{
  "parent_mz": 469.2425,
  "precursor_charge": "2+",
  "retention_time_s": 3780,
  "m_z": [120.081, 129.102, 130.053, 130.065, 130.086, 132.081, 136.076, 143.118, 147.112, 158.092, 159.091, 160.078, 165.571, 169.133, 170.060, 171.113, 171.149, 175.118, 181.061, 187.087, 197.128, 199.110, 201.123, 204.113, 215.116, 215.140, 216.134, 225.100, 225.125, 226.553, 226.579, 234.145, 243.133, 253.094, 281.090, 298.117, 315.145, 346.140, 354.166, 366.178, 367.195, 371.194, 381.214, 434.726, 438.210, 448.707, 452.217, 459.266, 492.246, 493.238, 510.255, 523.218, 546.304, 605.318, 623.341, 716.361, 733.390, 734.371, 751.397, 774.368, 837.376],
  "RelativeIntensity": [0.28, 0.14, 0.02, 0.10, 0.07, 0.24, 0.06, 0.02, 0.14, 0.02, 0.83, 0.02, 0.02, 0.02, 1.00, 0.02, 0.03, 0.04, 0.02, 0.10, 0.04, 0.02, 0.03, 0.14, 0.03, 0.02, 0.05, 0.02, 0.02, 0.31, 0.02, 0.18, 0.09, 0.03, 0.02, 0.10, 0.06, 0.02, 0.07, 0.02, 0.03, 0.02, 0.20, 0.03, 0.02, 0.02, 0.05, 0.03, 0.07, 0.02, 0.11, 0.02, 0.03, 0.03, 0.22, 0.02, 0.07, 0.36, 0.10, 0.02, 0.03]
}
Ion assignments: 147.112 y1, 234.145 y2, 381.214 y3, 510.255 y4, 623.341 y5, 751.397 y6, 315.145 b2, 129.102 y1-H2O, 130.086 y1-NH3, 216.134 y2-H2O, 492.246 y4-H2O, 733.390 y6-H2O, 734.371 y6-NH3, 367.195 y6-H2O^2, 298.117 b2-NH3, 215.140 internal IE-CO, 225.125 internal IE-H2O, 243.133 internal IE, 371.194 internal QIE, 120.081 Imm-F, 159.091 Imm-W
Potential peptides:
#1 WQIEFSK 0.99
PTMs: none | Elemental formula: C45H64N10O12 | Precursor mass error: -0.1 ppm | Share of listed intensity explained: 53% | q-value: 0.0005 | Observed mass: 936.470 Da | Order taken from the database: none

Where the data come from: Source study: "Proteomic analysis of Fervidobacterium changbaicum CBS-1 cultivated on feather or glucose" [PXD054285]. Origin (species): Fervidobacterium changbaicum. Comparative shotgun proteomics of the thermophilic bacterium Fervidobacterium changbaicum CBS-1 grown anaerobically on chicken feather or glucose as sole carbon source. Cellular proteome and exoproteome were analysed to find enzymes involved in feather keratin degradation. Sample conditions: strain: CBS-1; genome: CP026721. The digest was prepared with trypsin. What were the spectra measured on? Orbitrap Exploris 480.